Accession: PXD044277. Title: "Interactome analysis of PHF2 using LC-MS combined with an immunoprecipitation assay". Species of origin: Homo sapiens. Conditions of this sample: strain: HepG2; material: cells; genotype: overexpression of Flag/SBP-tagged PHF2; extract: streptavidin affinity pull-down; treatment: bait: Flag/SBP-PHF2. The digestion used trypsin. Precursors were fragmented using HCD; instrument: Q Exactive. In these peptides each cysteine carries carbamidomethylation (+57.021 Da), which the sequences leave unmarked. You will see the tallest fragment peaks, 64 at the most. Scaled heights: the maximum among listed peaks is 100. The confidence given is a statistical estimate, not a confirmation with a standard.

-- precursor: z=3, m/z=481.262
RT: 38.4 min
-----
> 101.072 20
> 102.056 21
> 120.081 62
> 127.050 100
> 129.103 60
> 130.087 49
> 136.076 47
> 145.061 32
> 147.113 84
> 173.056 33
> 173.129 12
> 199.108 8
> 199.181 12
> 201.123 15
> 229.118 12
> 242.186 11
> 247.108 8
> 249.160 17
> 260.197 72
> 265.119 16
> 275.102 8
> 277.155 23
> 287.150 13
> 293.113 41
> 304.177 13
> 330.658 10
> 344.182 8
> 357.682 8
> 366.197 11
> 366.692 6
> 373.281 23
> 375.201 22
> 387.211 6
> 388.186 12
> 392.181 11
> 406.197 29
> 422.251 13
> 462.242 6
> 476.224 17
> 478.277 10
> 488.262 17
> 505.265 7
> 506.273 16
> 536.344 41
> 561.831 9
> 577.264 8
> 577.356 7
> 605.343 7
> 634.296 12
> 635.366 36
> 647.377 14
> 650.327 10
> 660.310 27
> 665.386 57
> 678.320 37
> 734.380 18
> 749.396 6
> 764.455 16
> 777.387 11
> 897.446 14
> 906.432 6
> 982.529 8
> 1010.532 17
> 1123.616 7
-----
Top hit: GDFRTTVEYLIK
ID confidence: 0.99
Formula: C66H104N16O20 | Theoretical neutral mass: 1440.7613 Da | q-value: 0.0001 | Protein: Acetyl-CoA carboxylase 1 (ACACA, Q13085) | Organism: Homo sapiens | Neutral mass: 1440.764 Da | Order taken from the database: G1-D2
Assignments:
immonium E: 102.056
immonium F: 120.081
y1-H2O+: 129.103
y1-NH3+: 130.087
immonium Y: 136.076
a2+: 145.061
y1+: 147.113
b2+: 173.056
internal TV-CO: 173.129
internal TV: 201.123
internal VE: 229.118
y2-H2O+: 242.186
internal YL-CO: 249.160
y2+: 260.197
internal EY-CO: 265.119
internal EY-H2O: 275.102
internal YL: 277.155
internal EY: 293.113
internal FR: 304.177
b6-H2O++: 330.658
y3+: 373.281
internal EYL-H2O: 388.186
internal VEY: 392.181
internal EYL: 406.197
b4+: 476.224
internal VEYL: 505.265
internal FRTT: 506.273
y4+: 536.344
y9++: 561.831
y10++: 635.366
y5-H2O+: 647.377
a6+: 650.327
b6-H2O+: 660.310
y5+: 665.386
b6+: 678.320
a7+: 749.396
y6+: 764.455
b7+: 777.387
b8+: 906.432